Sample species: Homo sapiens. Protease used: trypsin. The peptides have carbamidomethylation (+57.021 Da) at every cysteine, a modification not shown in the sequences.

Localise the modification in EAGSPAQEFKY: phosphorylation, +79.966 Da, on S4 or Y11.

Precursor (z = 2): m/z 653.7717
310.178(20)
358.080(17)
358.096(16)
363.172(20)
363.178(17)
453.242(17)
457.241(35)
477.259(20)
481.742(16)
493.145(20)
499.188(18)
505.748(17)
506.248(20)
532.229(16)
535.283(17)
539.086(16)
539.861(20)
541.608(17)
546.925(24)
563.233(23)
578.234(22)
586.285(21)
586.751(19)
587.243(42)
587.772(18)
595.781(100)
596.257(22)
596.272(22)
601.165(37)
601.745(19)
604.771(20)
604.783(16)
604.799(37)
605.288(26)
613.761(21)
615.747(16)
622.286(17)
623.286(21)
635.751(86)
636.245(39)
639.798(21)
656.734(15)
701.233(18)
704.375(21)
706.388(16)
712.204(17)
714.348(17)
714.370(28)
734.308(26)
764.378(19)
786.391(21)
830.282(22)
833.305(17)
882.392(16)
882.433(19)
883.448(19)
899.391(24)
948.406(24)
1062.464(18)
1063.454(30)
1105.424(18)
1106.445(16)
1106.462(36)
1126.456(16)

EAGS(+79.97)PAQEFKY, with S4 as the site. Judged by y3+ at 457.241, b10++ at 563.233 and y4+ at 586.285, the fit is to S4 and not to Y11.

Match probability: 99%
Assignments: 310.178 [y2+ +KY]; 457.241 [y3+ +F]; 586.285 [y4+ +E]; 714.348 [y5+ +Q]; 882.433 [y7+ +PA]; 1106.462 [y9+ +GS(+79.97)]; 563.233 [b10++]; 623.286 [b7-H3PO4+]; 899.391 [b9-H3PO4+]; 604.783 [precursor-H3PO4++]